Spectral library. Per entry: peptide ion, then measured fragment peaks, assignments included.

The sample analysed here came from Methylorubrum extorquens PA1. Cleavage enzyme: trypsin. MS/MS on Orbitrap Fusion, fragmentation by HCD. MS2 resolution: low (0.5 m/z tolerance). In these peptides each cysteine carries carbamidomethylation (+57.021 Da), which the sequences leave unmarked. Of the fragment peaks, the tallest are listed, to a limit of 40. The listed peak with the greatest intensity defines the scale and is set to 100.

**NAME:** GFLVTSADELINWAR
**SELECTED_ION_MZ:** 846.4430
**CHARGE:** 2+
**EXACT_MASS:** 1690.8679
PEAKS
• 1375.86|10 "y(12) isotope"
• 1374.84|13 "y(12)"
• 1276.78|13 "y(11) isotope"
• 1275.69|49 "y(11)"
• 1175.64|14 "y(10) isotope"
• 1174.60|44 "y(10)"
• 1088.80|12 "y(9) isotope"
• 1087.67|22 "y(9)"
• 1016.60|38 "y(8)"
• 998.40|14
• 901.57|11 "y(7)"
• 855.41|9
• 816.24|16
• 815.50|10
• 773.93|10
• 772.53|17 "y(6)"
• 684.31|12
• 664.81|12
• 659.31|23 "y(5)"
• 648.54|10
• 577.75|10
• 569.12|11
• 546.35|31 "y(4)"
• 518.28|16 "b(5)"
• 458.22|17
• 432.33|10 "y(3)"
• 416.99|12
• 408.10|12
• 401.20|13
• 390.77|16
• 389.20|22 "a(4)"
• 319.11|16
• 318.09|100 "b(3)"
• 314.24|13
• 306.04|10
• 273.11|12
• 205.05|47 "b(2)"
• 201.15|11
• 185.09|9
• 177.09|11 "a(2)"
Confidence: confident, 99%

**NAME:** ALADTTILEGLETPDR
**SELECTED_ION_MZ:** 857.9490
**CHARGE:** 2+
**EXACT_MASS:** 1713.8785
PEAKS
• 1389.73|20
• 1388.72|25
• 1243.67|15 "y(11)"
• 1142.68|26 "y(10)"
• 1106.69|10
• 1105.60|26
• 1030.70|23 "y(9) isotope"
• 1029.57|84 "y(9)"
• 917.38|24 "y(8) isotope"
• 916.48|50 "y(8)"
• 788.38|19 "y(7) isotope"
• 787.49|66 "y(7)"
• 762.32|11
• 730.54|37 "y(6) or y(13) 2+"
• 698.35|13
• 694.95|23
• 668.38|17 "b(7)-H2O"
• 650.35|10
• 617.26|27 "y(5)"
• 578.33|10
• 573.21|15 "b(6)"
• 555.30|17 "b(6)-H2O"
• 537.17|11
• 488.14|51 "y(4)"
• 484.34|11
• 401.18|10
• 387.13|44 "y(3)"
• 371.20|22 "b(4)"
• 370.07|11 "y(3)-NH3"
• 327.13|16
• 300.05|9
• 299.15|15
• 284.11|23
• 256.16|100 "b(3)"
• 217.02|9
• 213.08|14
• 211.20|19
• 185.16|43 "b(2)"
• 175.06|20 "y(1)"
• 157.14|19 "a(2) or y(1)-H2O"
Confidence: confident, 99%